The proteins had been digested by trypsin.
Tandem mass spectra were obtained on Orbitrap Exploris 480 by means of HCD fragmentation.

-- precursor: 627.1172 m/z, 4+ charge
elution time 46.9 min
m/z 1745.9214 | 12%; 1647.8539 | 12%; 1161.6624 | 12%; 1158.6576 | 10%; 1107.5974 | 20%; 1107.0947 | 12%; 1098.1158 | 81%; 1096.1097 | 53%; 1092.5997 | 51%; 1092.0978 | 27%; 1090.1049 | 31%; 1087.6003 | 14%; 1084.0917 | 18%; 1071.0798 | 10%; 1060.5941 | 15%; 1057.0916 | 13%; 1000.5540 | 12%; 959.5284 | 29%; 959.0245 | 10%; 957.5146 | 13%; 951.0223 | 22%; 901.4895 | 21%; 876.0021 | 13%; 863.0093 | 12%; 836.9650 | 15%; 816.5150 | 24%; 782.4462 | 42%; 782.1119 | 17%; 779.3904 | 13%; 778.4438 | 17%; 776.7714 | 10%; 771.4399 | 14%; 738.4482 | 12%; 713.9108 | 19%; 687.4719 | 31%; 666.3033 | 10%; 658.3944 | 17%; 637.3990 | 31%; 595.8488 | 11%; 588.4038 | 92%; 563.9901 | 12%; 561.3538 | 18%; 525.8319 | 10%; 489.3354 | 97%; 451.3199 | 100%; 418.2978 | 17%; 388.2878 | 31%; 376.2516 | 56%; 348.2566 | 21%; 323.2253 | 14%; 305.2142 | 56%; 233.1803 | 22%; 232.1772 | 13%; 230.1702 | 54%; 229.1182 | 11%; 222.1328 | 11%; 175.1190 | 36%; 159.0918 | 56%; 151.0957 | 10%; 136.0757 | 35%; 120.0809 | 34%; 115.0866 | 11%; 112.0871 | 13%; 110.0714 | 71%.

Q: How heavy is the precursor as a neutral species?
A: 2504.440 Da, found by subtracting 1.00728 from the m/z and multiplying the difference by 4.

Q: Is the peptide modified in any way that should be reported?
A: Yes - a TMTpro tag on the N-terminus and a TMTpro tag on K16.

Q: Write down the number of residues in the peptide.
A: Residues: 16.

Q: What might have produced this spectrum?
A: [TMTpro]-ALVVEMSRPRPLNTWK[TMTpro] [very strong, 99%]

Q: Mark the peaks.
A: 451.3199 is y1, 637.3990 is y2, 738.4482 is y3, 658.3944 is y8^2+, 563.9901 is y11^3+, 959.5284 is y13^2+, 376.2516 is b1, 489.3354 is b2, 588.4038 is b3, 687.4719 is b4, 816.5150 is b5, 595.8488 is b8^2+, 771.4399 is y10-17^2+, 836.9650 is y11-17^2+, 901.4895 is y12-17^2+, 951.0223 is y13-17^2+, 1000.5540 is y14-17^2+, 1057.0916 is y15-17^2+, 713.9108 is b10-17^2+, 876.0021 is b13-17^2+, 348.2566 is a1, 229.1182 is internal-VE, 112.0871 is immonium R-17, 159.0918 is immonium W, 305.2142 is whole tag

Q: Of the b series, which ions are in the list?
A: b1, b2, b3, b4, b5 and b8.

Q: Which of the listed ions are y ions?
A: y1, y2, y3, y8, y11 and y13.

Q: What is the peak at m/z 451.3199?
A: m/z: 451.3199 | Ion: y1 | Description: the last residue (K), charge 1+

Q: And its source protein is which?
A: RNA-binding protein 14 (RBM14, Q96PK6), residues 65 to 80.